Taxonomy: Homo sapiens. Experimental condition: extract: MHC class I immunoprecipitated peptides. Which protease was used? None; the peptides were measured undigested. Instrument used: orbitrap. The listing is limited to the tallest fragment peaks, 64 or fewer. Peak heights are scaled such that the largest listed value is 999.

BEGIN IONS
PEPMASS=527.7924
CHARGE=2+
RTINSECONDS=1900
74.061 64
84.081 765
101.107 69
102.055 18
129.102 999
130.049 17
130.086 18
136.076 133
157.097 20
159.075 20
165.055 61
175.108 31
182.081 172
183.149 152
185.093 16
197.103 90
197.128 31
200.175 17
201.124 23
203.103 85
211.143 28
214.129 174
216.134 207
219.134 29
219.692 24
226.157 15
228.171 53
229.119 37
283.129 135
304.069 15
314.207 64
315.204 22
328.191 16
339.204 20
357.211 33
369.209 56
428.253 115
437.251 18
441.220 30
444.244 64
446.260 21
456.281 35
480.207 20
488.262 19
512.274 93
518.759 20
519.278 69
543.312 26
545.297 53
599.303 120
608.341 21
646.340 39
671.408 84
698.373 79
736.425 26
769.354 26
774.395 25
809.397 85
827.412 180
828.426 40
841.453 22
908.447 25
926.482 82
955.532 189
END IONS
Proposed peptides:
#1 KVEVSKTTY [0.99]
Theoretical neutral mass: 1053.5706 Da
Precursor error: -0.4 ppm
Share of listed intensity explained: 48%
Order not fixed by the main ion series: none
Peak identities:
imm K-NH3: 84.081
y7: 827.412
y1: 182.081
y2: 283.129
imm Y: 136.076
y5: 599.303
b8-H2O++: 428.253
y4: 512.274
y7-H2O: 809.397
b6: 671.408
y8: 926.482
y6: 698.373
precursor-NH3++: 519.278
a1: 101.107
internal EVSK: 444.244
imm T: 74.061
b2: 228.171
b4: 456.281
b3: 357.211
b2-NH3: 211.143
b5: 543.312
internal VSK: 315.204
b3-H2O: 339.204
b8++: 437.251
imm E: 102.055
a2: 200.175